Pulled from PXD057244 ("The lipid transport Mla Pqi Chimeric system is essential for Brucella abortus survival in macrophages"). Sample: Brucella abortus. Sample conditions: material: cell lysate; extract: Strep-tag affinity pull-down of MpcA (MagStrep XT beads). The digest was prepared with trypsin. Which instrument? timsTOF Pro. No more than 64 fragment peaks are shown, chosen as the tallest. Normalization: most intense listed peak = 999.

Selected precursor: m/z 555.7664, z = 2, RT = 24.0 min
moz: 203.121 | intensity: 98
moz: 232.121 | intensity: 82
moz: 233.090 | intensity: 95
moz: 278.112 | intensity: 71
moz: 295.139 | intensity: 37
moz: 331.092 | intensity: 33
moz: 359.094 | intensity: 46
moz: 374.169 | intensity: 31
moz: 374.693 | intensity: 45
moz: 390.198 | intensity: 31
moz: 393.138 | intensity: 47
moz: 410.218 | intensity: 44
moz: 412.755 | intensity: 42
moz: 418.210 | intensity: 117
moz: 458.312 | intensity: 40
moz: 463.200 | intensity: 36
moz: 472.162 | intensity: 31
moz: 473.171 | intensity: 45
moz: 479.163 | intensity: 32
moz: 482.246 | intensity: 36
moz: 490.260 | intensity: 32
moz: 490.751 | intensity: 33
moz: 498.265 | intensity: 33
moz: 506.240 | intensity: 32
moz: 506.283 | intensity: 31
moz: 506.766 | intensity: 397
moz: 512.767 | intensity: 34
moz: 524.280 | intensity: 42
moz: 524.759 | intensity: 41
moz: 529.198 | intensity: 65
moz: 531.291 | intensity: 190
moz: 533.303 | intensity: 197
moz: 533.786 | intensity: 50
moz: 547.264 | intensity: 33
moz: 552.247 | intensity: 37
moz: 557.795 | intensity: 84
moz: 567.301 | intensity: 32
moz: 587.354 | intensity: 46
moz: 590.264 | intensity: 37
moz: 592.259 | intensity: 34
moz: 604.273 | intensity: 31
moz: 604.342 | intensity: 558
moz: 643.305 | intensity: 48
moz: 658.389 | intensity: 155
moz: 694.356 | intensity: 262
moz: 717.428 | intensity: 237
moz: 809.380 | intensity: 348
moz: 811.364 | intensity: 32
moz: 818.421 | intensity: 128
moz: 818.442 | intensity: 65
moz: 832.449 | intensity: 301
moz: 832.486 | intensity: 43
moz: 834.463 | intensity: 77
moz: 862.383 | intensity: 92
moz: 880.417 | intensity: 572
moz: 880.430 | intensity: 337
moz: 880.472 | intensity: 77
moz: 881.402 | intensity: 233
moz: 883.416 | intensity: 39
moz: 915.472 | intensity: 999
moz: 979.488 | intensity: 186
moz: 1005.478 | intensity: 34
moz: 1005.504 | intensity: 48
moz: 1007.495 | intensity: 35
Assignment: MVADYIENR (0.99)
Formula: C47H75N13O16S
Theoretical neutral mass: 1109.5175 Da
Precursor error: +0.6 ppm
Share of listed intensity explained: 24%
Bond coverage: 6 of 8
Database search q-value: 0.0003
Species: Brucella abortus
Stretches of unproven order: E7-R9
Fragment matches: 203.121 = a2, 418.210 = y3, 531.291 = y4, 694.356 = y5, 809.380 = y6, 880.417 = y7, 979.488 = y8